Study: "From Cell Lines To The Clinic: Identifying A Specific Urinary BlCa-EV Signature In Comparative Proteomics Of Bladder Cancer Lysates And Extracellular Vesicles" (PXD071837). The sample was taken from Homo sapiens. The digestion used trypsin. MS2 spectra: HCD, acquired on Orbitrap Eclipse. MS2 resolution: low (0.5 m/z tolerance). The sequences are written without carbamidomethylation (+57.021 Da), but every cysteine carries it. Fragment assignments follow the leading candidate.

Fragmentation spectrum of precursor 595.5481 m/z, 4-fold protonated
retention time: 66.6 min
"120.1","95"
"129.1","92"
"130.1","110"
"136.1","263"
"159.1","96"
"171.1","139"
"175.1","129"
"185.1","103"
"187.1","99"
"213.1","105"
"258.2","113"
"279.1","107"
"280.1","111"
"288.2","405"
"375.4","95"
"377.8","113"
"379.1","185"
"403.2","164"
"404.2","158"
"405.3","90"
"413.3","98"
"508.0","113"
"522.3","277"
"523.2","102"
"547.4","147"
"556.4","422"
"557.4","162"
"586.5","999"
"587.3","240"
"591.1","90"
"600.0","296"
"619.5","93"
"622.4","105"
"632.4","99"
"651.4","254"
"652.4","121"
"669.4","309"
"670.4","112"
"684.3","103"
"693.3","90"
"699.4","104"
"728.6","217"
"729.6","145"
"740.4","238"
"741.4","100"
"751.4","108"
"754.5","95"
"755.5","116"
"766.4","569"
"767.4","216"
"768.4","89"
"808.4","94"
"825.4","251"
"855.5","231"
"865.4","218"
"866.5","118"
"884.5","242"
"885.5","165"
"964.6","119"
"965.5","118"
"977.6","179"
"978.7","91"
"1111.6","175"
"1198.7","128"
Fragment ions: [(129.1, "y1-H2O"), (130.1, "y1-NH3"), (159.1, "imm. W"), (377.8, "b7 2+"), (413.3, "b8 2+"), (508.0, "y10 2+"), (547.4, "y5"), (556.4, "y11 2+"), (600.0, "y12 2+"), (693.3, "y13 2+"), (728.6, "y14 2+"), (754.5, "b7"), (755.5, "b15 2+"), (766.4, "y7-NH3"), (767.4, "y7-NH3 isotope"), (808.4, "b8-NH3"), (825.4, "b8"), (977.6, "b10-H2O"), (978.7, "b10-H2O isotope"), (1111.6, "y11"), (1198.7, "y12")]
Best hit: QHSSSINAVAWSPSGSHVVSVDK (probable, 90%)
Modifications: none
Molecular formula: C102H159N31O35
Theoretical neutral mass: 2378.1615 Da
Precursor error: +0.8 ppm
Explained intensity: 33%
Protein: Autophagy-related protein 16-1 (ATG16L1, Q676U5)
Residues: 575-597
Residues the ladder does not order: Q1-N7, S14-G15, S16-V18, V19-K23